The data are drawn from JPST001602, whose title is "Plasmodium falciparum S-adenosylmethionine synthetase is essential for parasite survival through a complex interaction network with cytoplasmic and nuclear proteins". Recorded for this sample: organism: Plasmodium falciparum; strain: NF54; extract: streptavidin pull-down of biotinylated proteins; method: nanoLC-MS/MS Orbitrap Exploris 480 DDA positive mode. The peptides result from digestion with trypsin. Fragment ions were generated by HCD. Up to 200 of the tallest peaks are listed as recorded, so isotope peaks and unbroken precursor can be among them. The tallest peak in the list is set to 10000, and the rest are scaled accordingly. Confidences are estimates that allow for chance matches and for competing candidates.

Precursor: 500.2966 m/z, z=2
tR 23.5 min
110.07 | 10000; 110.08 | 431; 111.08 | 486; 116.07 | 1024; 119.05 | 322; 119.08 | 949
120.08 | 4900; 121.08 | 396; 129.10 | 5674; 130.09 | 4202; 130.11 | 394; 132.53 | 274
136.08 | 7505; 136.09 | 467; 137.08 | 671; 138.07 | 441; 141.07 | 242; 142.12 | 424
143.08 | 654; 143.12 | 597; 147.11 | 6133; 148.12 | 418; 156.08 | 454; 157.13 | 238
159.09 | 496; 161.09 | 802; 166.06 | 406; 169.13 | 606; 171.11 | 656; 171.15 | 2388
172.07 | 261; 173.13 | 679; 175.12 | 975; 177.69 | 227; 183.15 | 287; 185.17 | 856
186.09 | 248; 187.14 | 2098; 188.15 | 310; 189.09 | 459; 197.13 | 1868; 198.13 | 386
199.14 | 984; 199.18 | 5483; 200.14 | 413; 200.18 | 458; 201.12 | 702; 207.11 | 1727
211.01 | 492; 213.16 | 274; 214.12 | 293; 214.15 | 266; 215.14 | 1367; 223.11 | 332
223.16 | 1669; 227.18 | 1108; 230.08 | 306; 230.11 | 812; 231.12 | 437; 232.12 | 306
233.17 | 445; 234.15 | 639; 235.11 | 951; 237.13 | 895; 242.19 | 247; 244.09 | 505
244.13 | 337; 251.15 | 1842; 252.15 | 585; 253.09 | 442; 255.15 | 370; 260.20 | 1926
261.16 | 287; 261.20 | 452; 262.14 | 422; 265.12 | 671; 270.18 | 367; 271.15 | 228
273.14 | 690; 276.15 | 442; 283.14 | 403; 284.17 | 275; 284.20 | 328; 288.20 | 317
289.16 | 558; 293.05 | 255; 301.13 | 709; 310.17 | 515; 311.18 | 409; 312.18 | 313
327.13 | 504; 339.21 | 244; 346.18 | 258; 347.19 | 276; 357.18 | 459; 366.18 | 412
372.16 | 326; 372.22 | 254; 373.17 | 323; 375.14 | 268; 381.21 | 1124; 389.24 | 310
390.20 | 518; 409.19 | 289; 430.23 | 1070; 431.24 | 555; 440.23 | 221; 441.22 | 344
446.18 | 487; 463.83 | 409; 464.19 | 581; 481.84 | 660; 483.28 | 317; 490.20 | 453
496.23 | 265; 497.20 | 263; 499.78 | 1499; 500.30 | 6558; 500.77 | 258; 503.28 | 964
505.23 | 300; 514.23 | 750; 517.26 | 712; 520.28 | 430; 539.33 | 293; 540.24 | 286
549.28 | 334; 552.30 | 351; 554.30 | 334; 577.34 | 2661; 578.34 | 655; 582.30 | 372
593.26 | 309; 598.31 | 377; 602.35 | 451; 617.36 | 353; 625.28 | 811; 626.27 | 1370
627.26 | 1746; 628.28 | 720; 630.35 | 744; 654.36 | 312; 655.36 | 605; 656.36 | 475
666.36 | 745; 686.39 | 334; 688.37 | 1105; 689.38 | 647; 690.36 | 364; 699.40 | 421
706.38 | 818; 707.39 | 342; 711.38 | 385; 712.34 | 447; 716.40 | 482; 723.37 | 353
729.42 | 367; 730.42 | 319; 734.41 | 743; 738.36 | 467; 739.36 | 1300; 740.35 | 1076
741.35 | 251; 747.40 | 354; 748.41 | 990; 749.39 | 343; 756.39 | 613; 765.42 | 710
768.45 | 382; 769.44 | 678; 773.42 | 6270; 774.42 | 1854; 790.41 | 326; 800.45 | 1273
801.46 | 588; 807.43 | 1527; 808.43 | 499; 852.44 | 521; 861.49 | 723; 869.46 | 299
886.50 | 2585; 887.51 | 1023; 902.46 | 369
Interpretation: ILGNVNEIK [0.99]
Chemical formula: C44H78N12O14 | Calculated mass: 998.5760 Da | Bonds covered: 8 of 8 | Order not shown by the fragments: none
What each peak is: 500.30 precursor++, 773.42 y7, 147.11 y1, 129.10 y1-H2O, 199.18 a2, 130.09 y1-NH3, 886.50 y8, 260.20 y2, 774.42 y7 M+1, 381.21 b4-NH3, 227.18 b2, 887.51 y8 M+1, 503.28 y4, 756.39 y7-NH3, 716.40 y6, 200.18 a2 M+1, 261.20 y2 M+1, 602.35 y5, 148.12 y1 M+1, 130.11 y1-H2O M+1, 723.37 b7-NH3, 284.20 b3, 389.24 y3, 869.46 y8-NH3